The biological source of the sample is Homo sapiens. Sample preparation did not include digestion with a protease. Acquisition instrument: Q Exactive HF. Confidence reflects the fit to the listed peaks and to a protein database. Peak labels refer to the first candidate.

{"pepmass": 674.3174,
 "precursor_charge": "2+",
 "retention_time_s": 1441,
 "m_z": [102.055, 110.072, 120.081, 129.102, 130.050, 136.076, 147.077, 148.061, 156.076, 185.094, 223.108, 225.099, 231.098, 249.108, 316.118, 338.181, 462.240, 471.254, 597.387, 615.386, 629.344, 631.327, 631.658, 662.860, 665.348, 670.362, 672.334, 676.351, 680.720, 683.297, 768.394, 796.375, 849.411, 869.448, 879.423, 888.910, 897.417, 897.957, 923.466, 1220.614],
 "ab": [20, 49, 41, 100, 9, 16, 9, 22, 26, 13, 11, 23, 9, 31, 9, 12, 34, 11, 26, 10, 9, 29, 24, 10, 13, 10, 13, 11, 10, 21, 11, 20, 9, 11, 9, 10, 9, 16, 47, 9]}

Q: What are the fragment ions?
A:
ion	m/z
y1 +E	148.061
y2 +T	249.108
b2 +SH	225.099
b3 +I	338.181
b6 +SEE	683.297
b7 +L	796.375
b8 +T	897.417
y1-H2O	130.050
y2-H2O	231.098
b8-H2O	879.423
imm E	102.055
imm H	110.072

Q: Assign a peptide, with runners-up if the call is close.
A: SHISEELTTTTE
P(correct): 99%
Could also be: none

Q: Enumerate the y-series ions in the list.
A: y1 and y2.

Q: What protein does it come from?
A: Beta-parvin (PARVB, Q9HBI1), residues 220 to 231.

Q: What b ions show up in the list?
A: b2, b3, b6, b7 and b8.

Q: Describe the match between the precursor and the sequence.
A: With a calculated m/z of 674.3174, the error comes to +0.1 ppm.